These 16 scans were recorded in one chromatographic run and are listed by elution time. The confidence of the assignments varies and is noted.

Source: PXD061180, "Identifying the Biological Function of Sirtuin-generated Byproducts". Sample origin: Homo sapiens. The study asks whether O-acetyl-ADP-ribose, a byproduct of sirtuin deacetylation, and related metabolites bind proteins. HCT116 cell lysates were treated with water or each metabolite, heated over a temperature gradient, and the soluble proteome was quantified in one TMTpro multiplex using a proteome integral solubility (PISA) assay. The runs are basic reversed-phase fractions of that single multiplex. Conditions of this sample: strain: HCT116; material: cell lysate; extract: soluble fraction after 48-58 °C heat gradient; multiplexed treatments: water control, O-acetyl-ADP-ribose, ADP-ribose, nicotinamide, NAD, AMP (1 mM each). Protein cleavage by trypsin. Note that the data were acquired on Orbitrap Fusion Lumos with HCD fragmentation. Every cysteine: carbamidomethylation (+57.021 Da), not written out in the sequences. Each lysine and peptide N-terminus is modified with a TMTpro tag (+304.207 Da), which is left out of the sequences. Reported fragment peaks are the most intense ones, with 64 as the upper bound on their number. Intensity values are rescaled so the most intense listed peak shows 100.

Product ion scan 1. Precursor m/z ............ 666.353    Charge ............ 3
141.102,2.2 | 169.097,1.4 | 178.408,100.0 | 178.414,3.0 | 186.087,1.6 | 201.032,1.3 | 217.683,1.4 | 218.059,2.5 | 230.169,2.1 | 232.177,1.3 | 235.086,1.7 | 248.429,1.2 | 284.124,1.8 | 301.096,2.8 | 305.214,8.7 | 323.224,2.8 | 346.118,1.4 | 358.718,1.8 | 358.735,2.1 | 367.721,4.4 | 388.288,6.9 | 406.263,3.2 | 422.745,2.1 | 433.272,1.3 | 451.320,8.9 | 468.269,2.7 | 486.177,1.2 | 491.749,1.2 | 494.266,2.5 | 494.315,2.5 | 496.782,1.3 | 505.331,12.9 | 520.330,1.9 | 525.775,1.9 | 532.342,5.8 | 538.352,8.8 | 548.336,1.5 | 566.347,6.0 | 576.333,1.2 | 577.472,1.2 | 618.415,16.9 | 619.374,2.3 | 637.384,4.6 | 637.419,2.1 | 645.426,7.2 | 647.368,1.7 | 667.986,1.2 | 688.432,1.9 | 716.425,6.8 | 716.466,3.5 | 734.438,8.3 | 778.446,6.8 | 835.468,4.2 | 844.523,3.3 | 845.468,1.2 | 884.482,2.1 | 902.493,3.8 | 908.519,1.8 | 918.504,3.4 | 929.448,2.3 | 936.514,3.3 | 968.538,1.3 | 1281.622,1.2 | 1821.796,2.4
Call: unknown

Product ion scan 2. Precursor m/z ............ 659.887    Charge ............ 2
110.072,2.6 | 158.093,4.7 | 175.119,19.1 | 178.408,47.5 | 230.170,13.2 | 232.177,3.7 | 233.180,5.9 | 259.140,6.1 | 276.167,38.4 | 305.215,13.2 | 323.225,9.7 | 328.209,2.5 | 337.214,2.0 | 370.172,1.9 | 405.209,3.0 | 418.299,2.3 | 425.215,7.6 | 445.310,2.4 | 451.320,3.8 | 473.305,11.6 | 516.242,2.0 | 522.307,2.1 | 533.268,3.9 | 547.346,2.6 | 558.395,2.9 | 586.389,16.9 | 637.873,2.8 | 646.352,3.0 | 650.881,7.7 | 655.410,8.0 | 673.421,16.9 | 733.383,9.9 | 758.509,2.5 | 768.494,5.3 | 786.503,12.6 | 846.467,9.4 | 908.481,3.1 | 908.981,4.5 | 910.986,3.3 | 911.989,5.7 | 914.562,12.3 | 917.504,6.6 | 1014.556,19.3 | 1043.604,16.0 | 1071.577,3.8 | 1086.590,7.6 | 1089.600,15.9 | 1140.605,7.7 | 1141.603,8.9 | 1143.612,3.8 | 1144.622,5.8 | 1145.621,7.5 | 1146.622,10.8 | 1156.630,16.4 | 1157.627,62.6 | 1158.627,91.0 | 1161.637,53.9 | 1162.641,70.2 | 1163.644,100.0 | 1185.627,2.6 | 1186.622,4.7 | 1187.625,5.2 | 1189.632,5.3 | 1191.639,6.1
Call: PALSLQETR
Match confidence: very strong
Chemical formula: C51[13C]7H100N14[15N]2O18
Peak labels:
175.119  y1
276.167  y2
405.209  y3
533.268  y4
646.352  y5
733.383  y6
846.467  y7
917.504  y8
473.305  b2
586.389  b3
673.421  b4
786.503  b5
914.562  b6
1043.604  b7
158.093  y1-17
259.140  y2-17
516.242  y4-17
655.410  b4-18
768.494  b5-18
445.310  a2
558.395  a3
758.509  a5
650.881  prec-18^2
305.215  intact tag

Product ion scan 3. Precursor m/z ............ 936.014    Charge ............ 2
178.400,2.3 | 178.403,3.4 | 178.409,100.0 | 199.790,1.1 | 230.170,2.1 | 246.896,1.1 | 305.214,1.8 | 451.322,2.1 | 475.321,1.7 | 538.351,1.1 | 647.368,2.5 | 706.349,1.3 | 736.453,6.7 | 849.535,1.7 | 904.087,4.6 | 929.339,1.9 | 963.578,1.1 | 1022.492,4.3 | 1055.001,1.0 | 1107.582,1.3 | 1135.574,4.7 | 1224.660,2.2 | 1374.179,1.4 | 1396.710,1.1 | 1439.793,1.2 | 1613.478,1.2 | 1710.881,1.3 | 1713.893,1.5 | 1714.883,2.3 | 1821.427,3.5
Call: GIGDCTNLPTSK
Match confidence: very strong
Chemical formula: C67[13C]14H137N17[15N]4O26S
Peptide ends: one end was not made by the enzyme
Peak labels:
451.322  y1
538.351  y2
736.453  y4
849.535  y5
963.578  y6
1224.660  y8
1396.710  y10
475.321  b2
647.368  b4
1022.492  b7
1135.574  b8
1107.582  a8
305.214  intact tag

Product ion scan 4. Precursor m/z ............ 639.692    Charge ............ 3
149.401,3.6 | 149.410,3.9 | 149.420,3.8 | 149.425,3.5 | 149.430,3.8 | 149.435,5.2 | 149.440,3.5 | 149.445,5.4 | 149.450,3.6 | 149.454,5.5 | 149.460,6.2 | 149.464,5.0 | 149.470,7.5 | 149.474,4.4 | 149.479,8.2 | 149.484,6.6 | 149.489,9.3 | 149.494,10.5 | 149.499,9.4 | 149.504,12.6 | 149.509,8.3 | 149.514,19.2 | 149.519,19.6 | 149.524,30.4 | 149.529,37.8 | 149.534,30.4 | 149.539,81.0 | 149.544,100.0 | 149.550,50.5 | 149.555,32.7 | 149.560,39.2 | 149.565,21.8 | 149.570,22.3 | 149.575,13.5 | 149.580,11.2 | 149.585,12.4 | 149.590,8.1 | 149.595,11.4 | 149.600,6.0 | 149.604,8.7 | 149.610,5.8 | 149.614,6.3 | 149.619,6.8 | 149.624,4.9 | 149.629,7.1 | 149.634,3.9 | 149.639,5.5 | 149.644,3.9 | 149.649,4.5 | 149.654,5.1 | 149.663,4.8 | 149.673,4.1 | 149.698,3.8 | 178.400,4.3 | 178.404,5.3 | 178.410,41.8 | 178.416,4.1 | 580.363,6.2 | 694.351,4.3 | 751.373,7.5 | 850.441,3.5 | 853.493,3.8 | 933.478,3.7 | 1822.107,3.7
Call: SCAAGVTISSVEK
Match confidence: weak
Peak labels:
580.363  y2
853.493  y5
694.351  b4
751.373  b5
850.441  b6
933.478  b7-18

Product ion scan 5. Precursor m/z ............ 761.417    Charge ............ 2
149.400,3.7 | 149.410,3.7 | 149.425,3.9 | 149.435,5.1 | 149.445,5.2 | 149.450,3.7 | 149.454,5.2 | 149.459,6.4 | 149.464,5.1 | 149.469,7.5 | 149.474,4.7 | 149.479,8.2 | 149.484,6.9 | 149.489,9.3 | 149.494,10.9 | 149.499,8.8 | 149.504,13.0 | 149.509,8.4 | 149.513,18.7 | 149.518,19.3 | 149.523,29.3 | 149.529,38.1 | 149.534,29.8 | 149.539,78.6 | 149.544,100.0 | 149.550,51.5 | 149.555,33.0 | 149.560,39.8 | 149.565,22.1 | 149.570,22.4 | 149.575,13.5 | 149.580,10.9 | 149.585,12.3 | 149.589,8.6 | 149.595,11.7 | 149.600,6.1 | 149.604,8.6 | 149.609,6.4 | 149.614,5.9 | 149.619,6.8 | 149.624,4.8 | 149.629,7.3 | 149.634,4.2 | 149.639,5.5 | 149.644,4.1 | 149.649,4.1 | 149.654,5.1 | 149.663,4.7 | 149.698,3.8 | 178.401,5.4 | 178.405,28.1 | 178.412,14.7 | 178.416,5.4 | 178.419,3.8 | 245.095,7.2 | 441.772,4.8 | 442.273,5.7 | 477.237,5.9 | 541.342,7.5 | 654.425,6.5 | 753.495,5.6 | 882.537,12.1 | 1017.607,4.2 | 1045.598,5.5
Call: HVLVEYPM[+15.9949]TL
Match confidence: weak
Peak labels:
477.237  y4
442.273  b1
541.342  b2
654.425  b3
753.495  b4
882.537  b5
441.772  b5^2
1045.598  b6
1017.607  a6

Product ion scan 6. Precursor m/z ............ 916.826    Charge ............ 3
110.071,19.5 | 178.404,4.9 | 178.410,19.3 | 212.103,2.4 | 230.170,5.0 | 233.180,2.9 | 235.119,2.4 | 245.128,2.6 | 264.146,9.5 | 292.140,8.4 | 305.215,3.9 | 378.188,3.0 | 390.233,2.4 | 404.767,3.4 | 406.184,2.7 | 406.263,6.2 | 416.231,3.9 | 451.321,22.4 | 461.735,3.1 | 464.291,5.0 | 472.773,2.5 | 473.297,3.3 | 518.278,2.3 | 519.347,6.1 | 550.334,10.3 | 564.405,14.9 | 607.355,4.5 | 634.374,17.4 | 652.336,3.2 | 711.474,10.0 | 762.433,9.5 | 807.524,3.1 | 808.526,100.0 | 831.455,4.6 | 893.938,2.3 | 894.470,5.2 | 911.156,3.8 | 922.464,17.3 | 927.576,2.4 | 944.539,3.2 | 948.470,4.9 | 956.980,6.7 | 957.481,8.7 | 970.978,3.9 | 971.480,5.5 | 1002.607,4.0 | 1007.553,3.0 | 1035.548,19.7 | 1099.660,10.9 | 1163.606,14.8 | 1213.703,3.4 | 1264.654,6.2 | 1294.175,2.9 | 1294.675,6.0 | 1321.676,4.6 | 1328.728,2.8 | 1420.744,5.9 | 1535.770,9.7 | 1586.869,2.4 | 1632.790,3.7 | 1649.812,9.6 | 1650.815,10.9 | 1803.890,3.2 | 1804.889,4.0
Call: TLDQCIQTGVDNPGHPFIK
Match confidence: very strong
Chemical formula: C109[13C]14H196N28[15N]4O36S
Peptide ends: one end was not made by the enzyme
Peak labels:
451.321  y1
564.405  y2
711.474  y3
808.526  y4
404.767  y4^2
473.297  y5^2
1002.607  y6
1099.660  y7
550.334  y7^2
1213.703  y8
607.355  y8^2
1328.728  y9
406.263  b1
519.347  b2
634.374  b3
762.433  b4
922.464  b5
1035.548  b6
1163.606  b7
1264.654  b8
1321.676  b9
1420.744  b10
1535.770  b11
1649.812  b12
1803.890  b14
970.978  b15^2
1632.790  b12-17
894.470  a5
1007.553  a6
911.156  prec-17^3
212.103  int NP
235.119  int HP
245.128  int PF
292.140  int PGH
406.184  int NPGH
110.071  imm H
305.215  intact tag
971.480  b15^2 M+1
1650.815  b12 M+1
1804.889  b14 M+1

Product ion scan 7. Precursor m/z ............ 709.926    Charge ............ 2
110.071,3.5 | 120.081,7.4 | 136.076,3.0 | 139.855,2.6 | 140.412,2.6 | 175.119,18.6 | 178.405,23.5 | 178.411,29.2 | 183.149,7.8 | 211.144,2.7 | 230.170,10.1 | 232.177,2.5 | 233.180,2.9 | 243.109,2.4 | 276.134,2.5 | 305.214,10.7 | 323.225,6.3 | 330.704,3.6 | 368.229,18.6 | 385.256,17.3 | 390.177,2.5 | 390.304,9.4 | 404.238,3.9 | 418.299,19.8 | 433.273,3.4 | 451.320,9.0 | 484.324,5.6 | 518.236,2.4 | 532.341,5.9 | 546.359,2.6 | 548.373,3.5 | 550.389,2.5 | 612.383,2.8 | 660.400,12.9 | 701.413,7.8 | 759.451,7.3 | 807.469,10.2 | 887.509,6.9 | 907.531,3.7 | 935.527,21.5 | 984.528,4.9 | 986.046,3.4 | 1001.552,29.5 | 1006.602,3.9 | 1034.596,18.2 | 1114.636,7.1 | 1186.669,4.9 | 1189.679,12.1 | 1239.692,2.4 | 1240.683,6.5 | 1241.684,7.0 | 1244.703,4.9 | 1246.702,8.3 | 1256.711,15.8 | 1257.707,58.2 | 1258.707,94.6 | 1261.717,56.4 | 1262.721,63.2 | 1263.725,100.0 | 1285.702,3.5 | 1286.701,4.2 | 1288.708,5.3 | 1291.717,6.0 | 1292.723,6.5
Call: INQFQVPIR
Match confidence: very strong
Chemical formula: C59[13C]7H108N16[15N]2O16
Peptide ends: one end was not made by the enzyme
Peak labels:
175.119  y1
385.256  y3
484.324  y4
612.383  y5
759.451  y6
887.509  y7
1001.552  y8
418.299  b1
532.341  b2
660.400  b3
807.469  b4
935.527  b5
1034.596  b6
368.229  y3-17
984.528  y8-17
390.304  a1
907.531  a5
1006.602  a6
701.413  prec-17^2
390.177  int NQF
518.236  int NQFQ
120.081  imm F
305.214  intact tag

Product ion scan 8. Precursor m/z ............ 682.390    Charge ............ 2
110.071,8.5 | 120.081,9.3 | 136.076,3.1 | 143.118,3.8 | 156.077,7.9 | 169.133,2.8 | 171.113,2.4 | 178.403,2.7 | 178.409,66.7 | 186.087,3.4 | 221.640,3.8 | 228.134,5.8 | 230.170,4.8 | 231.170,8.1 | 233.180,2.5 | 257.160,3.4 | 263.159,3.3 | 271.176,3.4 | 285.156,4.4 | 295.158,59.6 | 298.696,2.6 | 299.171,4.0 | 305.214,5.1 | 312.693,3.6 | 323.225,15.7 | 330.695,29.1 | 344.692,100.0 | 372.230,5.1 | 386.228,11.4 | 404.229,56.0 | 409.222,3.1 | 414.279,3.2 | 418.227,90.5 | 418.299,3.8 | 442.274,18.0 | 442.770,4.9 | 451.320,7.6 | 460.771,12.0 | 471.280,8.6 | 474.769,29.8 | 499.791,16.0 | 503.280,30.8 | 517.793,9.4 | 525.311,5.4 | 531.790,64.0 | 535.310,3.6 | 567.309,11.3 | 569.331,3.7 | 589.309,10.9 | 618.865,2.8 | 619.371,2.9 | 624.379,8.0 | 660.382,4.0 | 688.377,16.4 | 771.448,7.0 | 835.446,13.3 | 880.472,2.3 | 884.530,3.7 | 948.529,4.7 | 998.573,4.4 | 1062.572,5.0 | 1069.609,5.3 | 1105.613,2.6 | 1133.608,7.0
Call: HM[+15.9949]VFLGGAVL
Match confidence: very strong
Chemical formula: C57[13C]7H103N13[15N]2O15S
Peptide ends: one end was not made by the enzyme
Peak labels:
231.170  y2
442.274  b1
589.309  b2
688.377  b3
835.446  b4
948.529  b5
474.769  b5^2
503.280  b6^2
1062.572  b7
531.790  b7^2
1133.608  b8
567.309  b8^2
525.311  b2-64
624.379  b3-64
771.448  b4-64
884.530  b5-64
998.573  b7-64
1069.609  b8-64
414.279  a1
660.382  a3
1105.613  a8
186.087  int GGA
228.134  int LGG
285.156  int GGAV
299.171  int LGGA
110.071  imm H
120.081  imm F
305.214  intact tag

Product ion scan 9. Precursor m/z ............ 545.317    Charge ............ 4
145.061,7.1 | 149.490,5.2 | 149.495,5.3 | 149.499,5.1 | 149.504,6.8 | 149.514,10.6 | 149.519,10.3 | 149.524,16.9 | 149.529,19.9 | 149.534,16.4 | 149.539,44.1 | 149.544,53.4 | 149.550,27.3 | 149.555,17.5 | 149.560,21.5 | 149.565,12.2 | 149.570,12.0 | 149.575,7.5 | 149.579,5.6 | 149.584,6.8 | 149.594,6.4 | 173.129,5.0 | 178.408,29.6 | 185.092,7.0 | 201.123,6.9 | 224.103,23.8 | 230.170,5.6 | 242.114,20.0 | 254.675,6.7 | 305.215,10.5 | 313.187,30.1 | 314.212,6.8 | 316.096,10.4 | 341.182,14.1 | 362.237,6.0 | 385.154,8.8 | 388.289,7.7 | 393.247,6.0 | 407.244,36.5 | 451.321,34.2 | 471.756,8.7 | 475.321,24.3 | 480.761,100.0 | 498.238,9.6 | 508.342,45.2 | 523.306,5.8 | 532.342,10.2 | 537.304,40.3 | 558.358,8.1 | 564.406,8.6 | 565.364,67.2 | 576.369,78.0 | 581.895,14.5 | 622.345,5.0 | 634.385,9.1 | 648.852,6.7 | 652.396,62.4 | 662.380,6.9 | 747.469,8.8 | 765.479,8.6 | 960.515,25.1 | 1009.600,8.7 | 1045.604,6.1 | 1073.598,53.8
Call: GLTPT[-18.0106]GM[+15.9949]LPSGVLSGGK
Match confidence: strong
Chemical formula: C84[13C]14H166N20[15N]4O28S
Peak labels:
451.321  y1
508.342  y2
254.675  y2^2
565.364  y3
652.396  y4
765.479  y5
362.237  b1
475.321  b2
576.369  b3
960.515  b7
1073.598  b8
634.385  y4-18
747.469  y5-18
558.358  b3-18
1009.600  b8-64
1045.604  a8
224.103  int PSG-18
242.114  int PSG
341.182  int PSGV
385.154  int PT[-18.0106]GM[+15.9949]
498.238  int PT[-18.0106]GM[+15.9949]L
305.215  intact tag

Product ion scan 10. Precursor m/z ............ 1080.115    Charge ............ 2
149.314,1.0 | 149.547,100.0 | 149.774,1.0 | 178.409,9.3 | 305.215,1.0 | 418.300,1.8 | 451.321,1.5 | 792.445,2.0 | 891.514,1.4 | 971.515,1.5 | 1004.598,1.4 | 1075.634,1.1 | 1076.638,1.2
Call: LTTGDVIAINYNEK
Match confidence: strong
Chemical formula: C84[13C]14H161N19[15N]4O30
Peptide ends: one end was not made by the enzyme
Peak labels:
451.321  y1
971.515  y5
418.300  b1
792.445  b5
891.514  b6
1004.598  b7
1075.634  b8
305.215  intact tag
1076.638  b8 M+1

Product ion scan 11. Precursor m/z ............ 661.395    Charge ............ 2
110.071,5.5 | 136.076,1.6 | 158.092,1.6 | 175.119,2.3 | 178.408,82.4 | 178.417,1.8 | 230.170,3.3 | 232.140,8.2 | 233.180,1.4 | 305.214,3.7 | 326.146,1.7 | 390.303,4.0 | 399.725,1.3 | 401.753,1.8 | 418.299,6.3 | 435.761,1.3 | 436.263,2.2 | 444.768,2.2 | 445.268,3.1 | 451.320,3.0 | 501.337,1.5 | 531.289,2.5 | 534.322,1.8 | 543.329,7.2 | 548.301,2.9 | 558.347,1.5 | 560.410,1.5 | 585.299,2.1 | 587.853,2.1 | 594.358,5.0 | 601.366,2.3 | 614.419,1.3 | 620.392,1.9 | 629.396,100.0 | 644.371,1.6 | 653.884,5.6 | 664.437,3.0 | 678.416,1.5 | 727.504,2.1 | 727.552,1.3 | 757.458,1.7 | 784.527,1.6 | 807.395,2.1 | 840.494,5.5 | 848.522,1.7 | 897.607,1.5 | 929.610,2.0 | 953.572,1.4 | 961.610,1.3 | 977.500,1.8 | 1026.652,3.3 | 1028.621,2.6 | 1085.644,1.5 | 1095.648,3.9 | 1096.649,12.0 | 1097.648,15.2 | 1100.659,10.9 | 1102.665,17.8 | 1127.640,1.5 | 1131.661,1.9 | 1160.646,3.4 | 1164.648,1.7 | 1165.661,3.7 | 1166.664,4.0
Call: LM[+15.9949]ILGLEGR
Match confidence: strong
Chemical formula: C52[13C]7H105N13[15N]2O16S
Peptide ends: one end was not made by the enzyme
Peak labels:
175.119  y1
232.140  y2
531.289  y5
644.371  y6
757.458  y7
418.299  b1
678.416  b3
848.522  b5
961.610  b6
158.092  y1-17
840.494  y8-64
501.337  b2-64
614.419  b3-64
727.504  b4-64
784.527  b5-64
897.607  b6-64
1026.652  b7-64
390.303  a1
629.396  prec-64^2
305.214  intact tag

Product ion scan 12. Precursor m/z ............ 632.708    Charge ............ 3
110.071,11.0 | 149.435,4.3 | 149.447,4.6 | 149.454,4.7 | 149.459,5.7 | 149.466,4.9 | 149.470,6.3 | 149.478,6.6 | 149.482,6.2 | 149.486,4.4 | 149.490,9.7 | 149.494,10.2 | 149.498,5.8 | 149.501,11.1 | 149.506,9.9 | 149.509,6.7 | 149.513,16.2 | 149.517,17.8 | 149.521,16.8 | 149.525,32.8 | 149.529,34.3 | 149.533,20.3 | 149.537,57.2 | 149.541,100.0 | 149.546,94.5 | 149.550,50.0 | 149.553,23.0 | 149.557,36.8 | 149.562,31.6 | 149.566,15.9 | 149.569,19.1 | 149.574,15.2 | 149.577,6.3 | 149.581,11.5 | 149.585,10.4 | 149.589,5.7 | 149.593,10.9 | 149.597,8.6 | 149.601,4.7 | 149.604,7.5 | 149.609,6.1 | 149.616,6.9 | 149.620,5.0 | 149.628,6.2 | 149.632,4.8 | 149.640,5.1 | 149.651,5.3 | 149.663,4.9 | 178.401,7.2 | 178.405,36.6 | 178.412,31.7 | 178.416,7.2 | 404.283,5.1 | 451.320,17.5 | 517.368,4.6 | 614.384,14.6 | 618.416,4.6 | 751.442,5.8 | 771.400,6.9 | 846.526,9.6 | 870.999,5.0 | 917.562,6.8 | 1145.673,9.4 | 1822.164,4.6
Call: VLTLDALDHYK
Match confidence: strong
Chemical formula: C75[13C]14H144N16[15N]4O24
Peptide ends: one end was not made by the enzyme
Peak labels:
451.320  y1
614.384  y2
751.442  y3
404.283  b1
517.368  b2
618.416  b3
846.526  b5
917.562  b6
1145.673  b8
110.071  imm H

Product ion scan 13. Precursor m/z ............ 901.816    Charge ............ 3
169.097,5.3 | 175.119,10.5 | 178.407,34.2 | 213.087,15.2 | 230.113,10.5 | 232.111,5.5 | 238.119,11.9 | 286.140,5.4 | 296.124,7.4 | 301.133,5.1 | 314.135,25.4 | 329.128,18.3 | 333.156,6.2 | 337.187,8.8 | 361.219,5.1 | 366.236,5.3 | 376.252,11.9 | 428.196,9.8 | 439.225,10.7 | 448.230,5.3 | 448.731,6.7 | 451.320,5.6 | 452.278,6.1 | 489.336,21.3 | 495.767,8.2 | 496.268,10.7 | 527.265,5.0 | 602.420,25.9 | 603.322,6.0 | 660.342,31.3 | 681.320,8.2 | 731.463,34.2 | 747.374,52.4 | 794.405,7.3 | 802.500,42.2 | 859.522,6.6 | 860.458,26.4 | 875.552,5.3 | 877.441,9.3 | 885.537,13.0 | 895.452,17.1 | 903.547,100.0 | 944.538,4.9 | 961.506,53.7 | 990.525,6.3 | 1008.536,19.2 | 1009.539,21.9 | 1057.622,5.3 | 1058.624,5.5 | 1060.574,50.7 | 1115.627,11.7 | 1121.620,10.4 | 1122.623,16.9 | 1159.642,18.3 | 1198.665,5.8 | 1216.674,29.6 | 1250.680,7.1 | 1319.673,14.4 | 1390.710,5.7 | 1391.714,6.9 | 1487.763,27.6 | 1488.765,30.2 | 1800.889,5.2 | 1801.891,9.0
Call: ALLEATPDTPACVVTLSGNQSVR
Match confidence: very strong
Chemical formula: C109[13C]7H196N30[15N]2O39S
Peptide ends: one end was not made by the enzyme
Peak labels:
175.119  y1
361.219  y3
603.322  y5
660.342  y6
747.374  y7
860.458  y8
961.506  y9
1060.574  y10
1159.642  y11
1319.673  y12
1390.710  y13
1487.763  y14
1800.889  y17
376.252  b1
489.336  b2
602.420  b3
731.463  b4
802.500  b5
903.547  b6
1115.627  b8
1216.674  b9
885.537  b6-18
1198.665  b9-18
875.552  a6
169.097  int PA
213.087  int PD
296.124  int TPD-18
314.135  int TPD
329.128  int PAC
428.196  int PACV
527.265  int PACVV
1391.714  y13 M+1
1488.765  y14 M+1
1801.891  y17 M+1

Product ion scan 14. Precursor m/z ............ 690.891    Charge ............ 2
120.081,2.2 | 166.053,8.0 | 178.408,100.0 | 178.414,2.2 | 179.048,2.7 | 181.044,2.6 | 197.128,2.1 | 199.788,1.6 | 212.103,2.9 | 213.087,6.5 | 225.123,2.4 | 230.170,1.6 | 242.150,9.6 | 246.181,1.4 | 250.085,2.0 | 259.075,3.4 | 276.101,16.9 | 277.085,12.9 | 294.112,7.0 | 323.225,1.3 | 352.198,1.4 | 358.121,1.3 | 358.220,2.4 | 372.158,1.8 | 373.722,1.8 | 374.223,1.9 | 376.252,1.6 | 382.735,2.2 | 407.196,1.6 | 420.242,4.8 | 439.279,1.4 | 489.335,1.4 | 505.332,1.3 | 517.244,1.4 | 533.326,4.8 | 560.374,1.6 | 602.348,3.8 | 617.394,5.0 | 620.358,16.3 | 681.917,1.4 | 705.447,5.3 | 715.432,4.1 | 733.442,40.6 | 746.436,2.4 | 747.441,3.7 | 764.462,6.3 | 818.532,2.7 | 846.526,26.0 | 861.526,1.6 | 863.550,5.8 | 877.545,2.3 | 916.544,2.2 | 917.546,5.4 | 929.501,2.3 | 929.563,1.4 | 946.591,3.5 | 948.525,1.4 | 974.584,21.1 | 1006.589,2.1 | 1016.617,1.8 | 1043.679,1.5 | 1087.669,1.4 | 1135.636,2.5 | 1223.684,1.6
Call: DLSLLQIQM[+15.9949]
Match confidence: very strong
Chemical formula: C54[13C]7H106N12[15N]2O19S
Peptide ends: one end was not made by the enzyme
Peak labels:
166.053  y1
294.112  y2
407.196  y3
420.242  b1
533.326  b2
620.358  b3
733.442  b4
846.526  b5
974.584  b6
1087.669  b7
276.101  y2-18
277.085  y2-17
517.244  y4-18
602.348  b3-18
715.432  b4-18
505.332  a2
705.447  a4
818.532  a5
946.591  a6

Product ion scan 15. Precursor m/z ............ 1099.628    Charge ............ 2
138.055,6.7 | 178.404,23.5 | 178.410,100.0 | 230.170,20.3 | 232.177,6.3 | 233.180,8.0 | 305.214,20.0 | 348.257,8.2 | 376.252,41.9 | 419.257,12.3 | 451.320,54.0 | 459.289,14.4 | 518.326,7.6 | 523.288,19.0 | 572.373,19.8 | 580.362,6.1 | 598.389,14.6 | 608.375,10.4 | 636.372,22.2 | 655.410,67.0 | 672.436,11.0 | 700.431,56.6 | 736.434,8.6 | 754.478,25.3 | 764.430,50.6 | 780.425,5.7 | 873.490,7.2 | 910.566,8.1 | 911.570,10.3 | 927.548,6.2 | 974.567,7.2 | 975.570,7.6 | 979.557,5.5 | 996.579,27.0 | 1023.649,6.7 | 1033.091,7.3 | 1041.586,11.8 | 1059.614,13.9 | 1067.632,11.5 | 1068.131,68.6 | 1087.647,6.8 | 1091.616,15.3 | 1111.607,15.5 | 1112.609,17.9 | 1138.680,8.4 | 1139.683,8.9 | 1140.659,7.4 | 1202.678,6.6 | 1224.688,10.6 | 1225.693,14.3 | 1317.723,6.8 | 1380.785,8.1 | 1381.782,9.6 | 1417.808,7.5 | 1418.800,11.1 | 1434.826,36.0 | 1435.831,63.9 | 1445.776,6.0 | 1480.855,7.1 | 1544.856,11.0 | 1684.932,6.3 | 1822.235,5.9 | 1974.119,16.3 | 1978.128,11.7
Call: AM[+15.9949]LQPLLDNQVGFK
Match confidence: very strong
Chemical formula: C87[13C]14H166N20[15N]4O27S
Peptide ends: one end was not made by the enzyme
Peak labels:
451.320  y1
598.389  y2
655.410  y3
754.478  y4
996.579  y6
1111.607  y7
1224.688  y8
1434.826  y10
376.252  b1
523.288  b2
636.372  b3
764.430  b4
974.567  b6
1087.647  b7
1202.678  b8
979.557  y6-17
1417.808  y10-17
459.289  b2-64
572.373  b3-64
700.431  b4-64
910.566  b6-64
1023.649  b7-64
1138.680  b8-64
1380.785  b10-64
348.257  a1
608.375  a3
736.434  a4
1067.632  prec-64^2
305.214  intact tag
975.570  b6 M+1
1112.609  y7 M+1
1139.683  b8-64 M+1
1225.693  y8 M+1
1381.782  b10-64 M+1
1418.800  y10-17 M+1

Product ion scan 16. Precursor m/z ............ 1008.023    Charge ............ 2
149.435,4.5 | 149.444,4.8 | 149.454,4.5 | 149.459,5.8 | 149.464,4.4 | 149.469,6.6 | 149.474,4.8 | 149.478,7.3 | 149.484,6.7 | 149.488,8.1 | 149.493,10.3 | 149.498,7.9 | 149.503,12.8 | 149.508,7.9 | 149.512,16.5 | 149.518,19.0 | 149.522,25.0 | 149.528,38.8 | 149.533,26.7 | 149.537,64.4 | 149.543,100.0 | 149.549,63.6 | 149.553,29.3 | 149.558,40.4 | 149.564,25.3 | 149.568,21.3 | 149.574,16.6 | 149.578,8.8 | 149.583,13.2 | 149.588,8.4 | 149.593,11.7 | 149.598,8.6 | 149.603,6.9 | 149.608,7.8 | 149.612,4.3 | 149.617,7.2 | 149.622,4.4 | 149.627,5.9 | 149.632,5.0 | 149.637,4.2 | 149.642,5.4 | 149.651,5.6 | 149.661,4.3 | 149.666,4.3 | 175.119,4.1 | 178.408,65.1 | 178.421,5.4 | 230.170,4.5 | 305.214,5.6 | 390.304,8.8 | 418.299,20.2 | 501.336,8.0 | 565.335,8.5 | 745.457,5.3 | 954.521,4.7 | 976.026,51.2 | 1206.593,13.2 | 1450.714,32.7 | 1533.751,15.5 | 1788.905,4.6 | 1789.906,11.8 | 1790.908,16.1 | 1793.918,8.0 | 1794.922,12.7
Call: LM[+15.9949]PFPVNYVGECIR
Match confidence: weak
Peak labels:
175.119  y1
1206.593  y10
1450.714  y12
418.299  b1
565.335  b2
1533.751  y13-64
501.336  b2-64
745.457  b4-64
390.304  a1
976.026  prec-64^2
305.214  intact tag